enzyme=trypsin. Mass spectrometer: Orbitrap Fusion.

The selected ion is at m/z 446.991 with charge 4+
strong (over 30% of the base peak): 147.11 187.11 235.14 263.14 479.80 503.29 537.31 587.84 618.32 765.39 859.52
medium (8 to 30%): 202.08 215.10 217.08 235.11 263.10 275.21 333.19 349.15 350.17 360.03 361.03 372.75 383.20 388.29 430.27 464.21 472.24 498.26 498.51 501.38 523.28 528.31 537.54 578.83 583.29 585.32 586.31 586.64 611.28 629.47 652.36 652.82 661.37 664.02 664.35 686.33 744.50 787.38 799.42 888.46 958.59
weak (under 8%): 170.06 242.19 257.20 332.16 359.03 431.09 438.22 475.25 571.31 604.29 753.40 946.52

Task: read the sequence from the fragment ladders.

The neutral mass calculated from the precursor m/z 446.991 and charge 4+ is 1783.935 Da.

y series, reading in from the C-terminus, initial value water plus a proton (19.018):
y1 147.11: +128.09 = K
y2 275.21: +128.10 = K
y3 388.29: +113.08 = L/I
y4 501.38: +113.09 = L/I
y5 629.47: +128.09 = K
y6 744.50: +115.03 = D
y7 859.52: +115.02 = D
y8 958.59: +99.07 = V
From the final y ion to the full peptide (MH+): 826.35 = a stretch of undetermined residues

b ladder (N-terminus first), start = proton (1.007):
b2 263.14: +262.13 = maybe V + Y; order not shown
b3 350.17: +87.03 = S
b4 464.21: +114.04 = N
b5 611.28: +147.07 = F

The complement of y 958.59 lies 216.08 from b 611.28: maybe C + L/I, or D + T, or E + S; order not shown

What the steps support is (262.13 Da)SNF(216.08 Da)VDDKLLKK; they leave the rest open. Each L may be isoleucine.

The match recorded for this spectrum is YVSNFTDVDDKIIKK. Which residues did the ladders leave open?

YV weighs 262.132, for the gap of 262.13.
TD weighs 216.075, for the gap of 216.08.
Calculated mass 1783.936 Da; observed 1783.935 Da.

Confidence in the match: secure, 99%
Peak annotations: 537.31: y9++, 235.14: a2, 187.11: int(VS), 587.84: y10++, 263.14: b2, 859.52: y7, 479.80: y8++, 147.11: y1, 430.27: y7++, 611.28: b5, 464.21: b4, 372.75: y6++, 275.21: y2, 388.29: y3, 202.08: int(SN), 744.50: y6, 215.10: int(DV), 629.47: y5, 501.38: y4, 472.24: int(DDKI), 217.08: int(TD), 528.31: y9-H2O++, 661.37: y11++, 349.15: int(SNF), 583.29: a5, 578.83: y10-H2O++, 958.59: y8, 350.17: b3, 257.20: y2-H2O, 242.19: int(KI), 332.16: b3-H2O